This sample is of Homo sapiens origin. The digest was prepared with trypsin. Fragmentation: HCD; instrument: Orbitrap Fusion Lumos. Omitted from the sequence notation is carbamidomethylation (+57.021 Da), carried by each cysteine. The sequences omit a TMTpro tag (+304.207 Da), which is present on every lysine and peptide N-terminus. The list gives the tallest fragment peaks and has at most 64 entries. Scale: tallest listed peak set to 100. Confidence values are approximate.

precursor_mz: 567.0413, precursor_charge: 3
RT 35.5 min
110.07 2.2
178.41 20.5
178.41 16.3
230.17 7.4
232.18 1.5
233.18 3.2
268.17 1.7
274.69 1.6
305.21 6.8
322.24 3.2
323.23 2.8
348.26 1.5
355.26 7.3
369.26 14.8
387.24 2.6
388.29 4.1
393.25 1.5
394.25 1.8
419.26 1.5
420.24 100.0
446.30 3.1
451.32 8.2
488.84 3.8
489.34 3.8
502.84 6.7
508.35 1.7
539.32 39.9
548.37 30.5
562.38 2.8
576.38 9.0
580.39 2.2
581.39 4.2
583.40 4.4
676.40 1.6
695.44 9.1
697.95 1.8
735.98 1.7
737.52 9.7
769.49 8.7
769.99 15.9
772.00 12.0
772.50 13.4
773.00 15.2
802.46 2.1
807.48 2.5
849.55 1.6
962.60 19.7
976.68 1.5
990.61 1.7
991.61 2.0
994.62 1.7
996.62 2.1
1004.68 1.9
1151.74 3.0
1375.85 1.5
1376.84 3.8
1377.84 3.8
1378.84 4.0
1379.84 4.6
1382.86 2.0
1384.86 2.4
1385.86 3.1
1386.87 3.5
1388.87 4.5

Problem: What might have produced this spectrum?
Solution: KPGIFPK
Assignment confidence: high
Other candidates: n/a

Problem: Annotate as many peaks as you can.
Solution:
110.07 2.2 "?"
178.41 20.5 "?"
178.41 16.3 "?"
230.17 7.4 "?"
232.18 1.5 "?"
233.18 3.2 "?"
268.17 1.7 "int PGI"
274.69 1.6 "y2^2"
305.21 6.8 "cleaved tag"
322.24 3.2 "?"
323.23 2.8 "?"
348.26 1.5 "?"
355.26 7.3 "?"
369.26 14.8 "b1^2"
387.24 2.6 "?"
388.29 4.1 "?"
393.25 1.5 "?"
394.25 1.8 "?"
419.26 1.5 "?"
420.24 100.0 "?"
446.30 3.1 "b3^2"
451.32 8.2 "y1"
488.84 3.8 "?"
489.34 3.8 "?"
502.84 6.7 "b4^2"
508.35 1.7 "?"
539.32 39.9 "?"
548.37 30.5 "y2"
562.38 2.8 "?"
576.38 9.0 "b5^2"
580.39 2.2 "?"
581.39 4.2 "?"
583.40 4.4 "?"
676.40 1.6 "?"
695.44 9.1 "y3"
697.95 1.8 "?"
735.98 1.7 "?"
737.52 9.7 "b1"
769.49 8.7 "?"
769.99 15.9 "?"
772.00 12.0 "?"
772.50 13.4 "?"
773.00 15.2 "?"
802.46 2.1 "?"
807.48 2.5 "?"
849.55 1.6 "?"
962.60 19.7 "y6"
976.68 1.5 "a4"
990.61 1.7 "?"
991.61 2.0 "?"
994.62 1.7 "?"
996.62 2.1 "?"
1004.68 1.9 "b4"
1151.74 3.0 "b5"
1375.85 1.5 "?"
1376.84 3.8 "?"
1377.84 3.8 "?"
1378.84 4.0 "?"
1379.84 4.6 "?"
1382.86 2.0 "?"
1384.86 2.4 "?"
1385.86 3.1 "?"
1386.87 3.5 "?"
1388.87 4.5 "?"